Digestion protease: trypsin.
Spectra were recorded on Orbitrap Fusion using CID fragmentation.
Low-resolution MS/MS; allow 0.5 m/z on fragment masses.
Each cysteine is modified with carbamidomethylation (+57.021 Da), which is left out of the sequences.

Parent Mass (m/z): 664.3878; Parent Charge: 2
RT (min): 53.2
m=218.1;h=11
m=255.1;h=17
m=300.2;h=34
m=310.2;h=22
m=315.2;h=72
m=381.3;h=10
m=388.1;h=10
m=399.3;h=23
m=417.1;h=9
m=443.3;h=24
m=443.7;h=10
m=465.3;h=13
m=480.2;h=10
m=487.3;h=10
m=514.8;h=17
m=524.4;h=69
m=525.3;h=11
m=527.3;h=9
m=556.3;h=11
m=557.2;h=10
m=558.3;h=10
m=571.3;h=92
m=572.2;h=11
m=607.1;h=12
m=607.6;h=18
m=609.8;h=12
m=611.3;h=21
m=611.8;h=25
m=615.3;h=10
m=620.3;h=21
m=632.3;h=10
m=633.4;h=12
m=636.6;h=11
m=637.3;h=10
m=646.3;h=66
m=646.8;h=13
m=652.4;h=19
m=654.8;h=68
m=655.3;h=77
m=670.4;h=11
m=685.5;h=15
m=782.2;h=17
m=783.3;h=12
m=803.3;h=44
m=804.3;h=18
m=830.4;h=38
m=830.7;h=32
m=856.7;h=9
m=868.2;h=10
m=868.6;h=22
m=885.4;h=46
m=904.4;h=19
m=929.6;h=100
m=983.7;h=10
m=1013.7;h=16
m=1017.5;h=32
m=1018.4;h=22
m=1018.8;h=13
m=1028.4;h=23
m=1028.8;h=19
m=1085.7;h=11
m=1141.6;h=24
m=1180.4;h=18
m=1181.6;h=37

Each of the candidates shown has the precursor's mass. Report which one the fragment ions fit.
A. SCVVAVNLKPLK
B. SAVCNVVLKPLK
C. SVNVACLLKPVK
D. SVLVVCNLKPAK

D = SVLVVCNLKPAK. How many b and y ions does each candidate match? 1 for A, 2 for B, 4 for C and 17 for D.

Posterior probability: 0.99
What each peak is: 218.1 y2, 300.2 b3, 315.2 y3, 381.3 b4-H2O, 399.3 b4, 443.3 y4, 465.3 y8^2, 480.2 b5-H2O, 514.8 y9^2, 556.3 y5, 571.3 y10^2, 655.3 prec-H2O^2, 670.4 y6, 830.4 y7, 868.6 b8-NH3, 885.4 b8, 929.6 y8, 1013.7 b9, 1028.4 y9, 1141.6 y10, 1181.6 b11